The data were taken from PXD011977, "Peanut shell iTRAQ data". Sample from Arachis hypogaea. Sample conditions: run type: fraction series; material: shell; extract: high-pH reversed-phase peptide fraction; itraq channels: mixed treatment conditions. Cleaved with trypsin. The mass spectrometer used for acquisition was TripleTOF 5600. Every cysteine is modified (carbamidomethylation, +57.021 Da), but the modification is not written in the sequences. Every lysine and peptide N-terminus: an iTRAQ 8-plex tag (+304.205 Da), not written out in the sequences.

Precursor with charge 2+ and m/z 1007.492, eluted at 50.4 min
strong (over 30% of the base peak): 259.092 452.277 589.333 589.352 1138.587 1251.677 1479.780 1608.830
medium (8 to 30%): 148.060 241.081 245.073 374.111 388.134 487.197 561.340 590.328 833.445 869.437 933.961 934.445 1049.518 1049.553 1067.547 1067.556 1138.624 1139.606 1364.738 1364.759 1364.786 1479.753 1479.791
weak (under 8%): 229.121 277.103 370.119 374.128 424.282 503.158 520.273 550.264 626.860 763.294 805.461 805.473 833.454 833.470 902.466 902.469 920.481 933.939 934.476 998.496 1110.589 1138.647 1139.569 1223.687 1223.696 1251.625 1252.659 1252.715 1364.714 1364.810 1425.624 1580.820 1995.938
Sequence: FHPFSFALLDEEEE
Chance of being right: 0.99
Competing matches: nothing close
Formula: C87[13C]7H132N19[15N]O29; Matched intensity: 63%; Backbone bonds with an ion: 12 of 13; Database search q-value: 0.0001; Protein: V-type proton ATPase subunit a (Ahy_B03g068060, A0A445A8H3); Protein positions: 807-820; Taxon: Arachis hypogaea; Measured neutral mass: 2012.969 Da; Stretches of unproven order: P3-F4
Peak labels: y1 at 148.060, y2 at 277.103, y6 at 763.294, y12 at 1425.624, b1 at 452.277, b2 at 589.333, b4 at 833.454, b5 at 920.481, b6 at 1067.556, b7 at 1138.587, b8 at 1251.677, b9 at 1364.759, b10 at 1479.791, b11 at 1608.830, b12(2+) at 869.437, b13(2+) at 933.961, y2-H2O at 259.092, y3-H2O at 388.134, b5-H2O at 902.469, b6-H2O at 1049.553, a1 at 424.282, a2 at 561.340, a4 at 805.461, a8 at 1223.687, p-H2O(2+) at 998.496, DE internal at 245.073, LDEE internal at 487.197, DEEE internal at 503.158, PFSFA internal at 550.264